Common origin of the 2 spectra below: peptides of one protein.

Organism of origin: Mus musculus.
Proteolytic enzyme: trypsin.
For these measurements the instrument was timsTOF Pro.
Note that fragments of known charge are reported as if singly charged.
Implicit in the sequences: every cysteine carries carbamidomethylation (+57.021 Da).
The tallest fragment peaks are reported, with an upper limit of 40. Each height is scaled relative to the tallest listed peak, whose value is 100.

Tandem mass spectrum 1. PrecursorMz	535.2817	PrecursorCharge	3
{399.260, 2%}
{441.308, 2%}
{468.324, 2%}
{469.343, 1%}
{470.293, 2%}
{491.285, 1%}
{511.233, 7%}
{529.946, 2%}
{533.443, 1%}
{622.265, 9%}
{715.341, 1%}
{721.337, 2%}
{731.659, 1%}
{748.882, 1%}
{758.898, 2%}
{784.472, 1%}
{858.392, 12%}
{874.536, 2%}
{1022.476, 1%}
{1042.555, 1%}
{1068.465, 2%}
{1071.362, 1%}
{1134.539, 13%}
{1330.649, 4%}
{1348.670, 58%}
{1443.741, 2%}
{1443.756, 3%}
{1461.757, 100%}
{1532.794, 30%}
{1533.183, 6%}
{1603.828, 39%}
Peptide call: AALK(hib)LYHVSDSEGK (90%)
Peaks accounted for: 1461.757 -> y12+; 1348.670 -> y11+; 1603.828 -> precursor+; 1532.794 -> y13+; 1134.539 -> y10+; 858.392 -> y8+; 622.265 -> y6+; 511.233 -> y9++; 1330.649 -> y11-H2O+; 721.337 -> y7+; 470.293 -> b4+; 399.260 -> int ALK(hib); 441.308 -> int LK(hib)L; 1443.741 -> y12-H2O+; 491.285 -> int K(hib)LY

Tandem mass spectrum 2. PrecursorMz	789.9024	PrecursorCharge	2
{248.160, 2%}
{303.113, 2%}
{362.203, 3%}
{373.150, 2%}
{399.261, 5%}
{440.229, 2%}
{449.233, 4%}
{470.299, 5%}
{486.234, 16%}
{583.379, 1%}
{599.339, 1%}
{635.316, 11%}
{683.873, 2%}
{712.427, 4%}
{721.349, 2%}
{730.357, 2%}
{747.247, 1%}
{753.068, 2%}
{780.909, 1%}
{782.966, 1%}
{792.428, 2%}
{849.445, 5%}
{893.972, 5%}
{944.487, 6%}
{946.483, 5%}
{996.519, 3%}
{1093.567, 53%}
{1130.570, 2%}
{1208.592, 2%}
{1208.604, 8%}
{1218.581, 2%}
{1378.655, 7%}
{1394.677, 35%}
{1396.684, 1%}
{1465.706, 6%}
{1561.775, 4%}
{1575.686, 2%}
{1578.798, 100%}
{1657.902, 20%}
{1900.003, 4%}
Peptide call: LAWDPFK(hib)WSNTK (90%)
Peaks accounted for: 1578.798 -> precursor+; 1093.567 -> y8+; 1394.677 -> y10+; 486.234 -> b4+; 635.316 -> y5+; 944.487 -> b7+; 1465.706 -> y11+; 849.445 -> y6+; 449.233 -> y4+; 996.519 -> y7+; 362.203 -> y3+; 1130.570 -> b8+; 730.357 -> b6+; 373.150 -> int AWD; 248.160 -> y2+; 1208.592 -> y9+

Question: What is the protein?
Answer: Villin-1 (Vil1, Q62468).

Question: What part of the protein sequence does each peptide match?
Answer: AALKLYHVSDSEGK (251-264), LAWDPFKWSNTK (712-723).

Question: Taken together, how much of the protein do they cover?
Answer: Covered residues: 26/827 (3%).